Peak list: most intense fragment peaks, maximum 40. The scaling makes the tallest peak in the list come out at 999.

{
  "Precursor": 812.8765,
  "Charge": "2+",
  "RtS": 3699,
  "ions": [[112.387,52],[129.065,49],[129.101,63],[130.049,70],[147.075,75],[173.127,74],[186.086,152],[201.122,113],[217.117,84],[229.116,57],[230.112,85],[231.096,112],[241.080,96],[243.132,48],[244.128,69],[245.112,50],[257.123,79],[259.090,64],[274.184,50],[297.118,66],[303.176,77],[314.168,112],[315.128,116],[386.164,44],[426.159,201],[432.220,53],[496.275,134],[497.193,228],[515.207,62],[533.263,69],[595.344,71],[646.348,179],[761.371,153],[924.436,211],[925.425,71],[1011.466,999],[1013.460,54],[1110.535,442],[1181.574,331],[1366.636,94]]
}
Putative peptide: EEGQAVSYDLTEGAR
Probability correct: 0.99
Mass error: +0.5 ppm
Share of listed intensity explained: 78%
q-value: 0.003
Precursor neutral mass: 1623.738 Da
Specificity: one end was not made by the enzyme
Order not shown by the fragments: G3-Q4, G13-R15
Assigned peaks: y9 (1011.466); y10 (1110.535); y11 (1181.574); b5-H2O (497.193); y8 (924.436); b4-H2O (426.159); y6 (646.348); y7 (761.371); int. GQ (186.086); int. EGQ (315.128); int. DL-CO (201.122); a2 (231.096); b2-H2O (241.080); y13 (1366.636); int. GQA (257.123); y3 (303.176); y5 (533.263); int. EGQ-H2O (297.118); b2 (259.090); b5 (515.207); int. DL (229.116); y4 (432.220); int. GA (129.065); int. EGQA (386.164)

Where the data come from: Species of origin: Blautia producta ATCC 27340 = DSM 2950. Experimental condition: strain: DSM 2950; genome: CP039126; material: cells; time: exponential phase; medium: YCFA; extract: low-molecular-weight fraction, basic depletion (ACN/TEAB). Proteolysis: trypsin. The method of fragmentation was HCD.